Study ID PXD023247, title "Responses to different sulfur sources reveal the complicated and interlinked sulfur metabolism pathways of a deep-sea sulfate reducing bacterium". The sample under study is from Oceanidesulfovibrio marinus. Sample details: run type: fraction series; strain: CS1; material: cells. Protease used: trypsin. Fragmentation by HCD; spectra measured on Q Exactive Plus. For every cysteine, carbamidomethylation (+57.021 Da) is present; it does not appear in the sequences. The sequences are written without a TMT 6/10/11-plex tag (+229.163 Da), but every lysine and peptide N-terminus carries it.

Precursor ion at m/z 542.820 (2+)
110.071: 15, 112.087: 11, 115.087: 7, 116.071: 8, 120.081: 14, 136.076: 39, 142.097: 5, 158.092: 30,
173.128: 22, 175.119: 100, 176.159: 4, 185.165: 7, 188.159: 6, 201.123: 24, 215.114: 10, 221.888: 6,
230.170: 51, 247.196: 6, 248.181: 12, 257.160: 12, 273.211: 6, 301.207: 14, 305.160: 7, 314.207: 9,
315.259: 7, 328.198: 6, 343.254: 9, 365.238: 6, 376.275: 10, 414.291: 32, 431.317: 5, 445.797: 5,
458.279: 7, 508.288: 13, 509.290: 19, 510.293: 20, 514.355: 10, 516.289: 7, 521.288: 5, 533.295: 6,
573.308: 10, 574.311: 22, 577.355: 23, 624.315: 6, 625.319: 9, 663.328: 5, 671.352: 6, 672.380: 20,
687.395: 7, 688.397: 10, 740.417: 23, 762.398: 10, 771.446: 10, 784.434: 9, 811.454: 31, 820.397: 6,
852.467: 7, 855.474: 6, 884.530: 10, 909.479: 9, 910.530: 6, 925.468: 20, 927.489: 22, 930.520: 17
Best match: ALYYAVR
Probability correct: 99%
Could also be: none found
Theoretical neutral mass: 1083.6280 Da
Organism: Oceanidesulfovibrio marinus
Observed mass: 1083.625 Da
Marked peaks: 112.087: immonium R-NH3, 136.076: immonium Y, 158.092: y1-NH3, 175.119: y1, 230.170: whole tag, 257.160: y2-NH3, 273.211: a1, 301.207: b1, 328.198: y3-NH3, 414.291: b2, 508.288: y4, 577.355: b3, 671.352: y5, 740.417: b4, 784.434: y6, 811.454: b5, 910.530: b6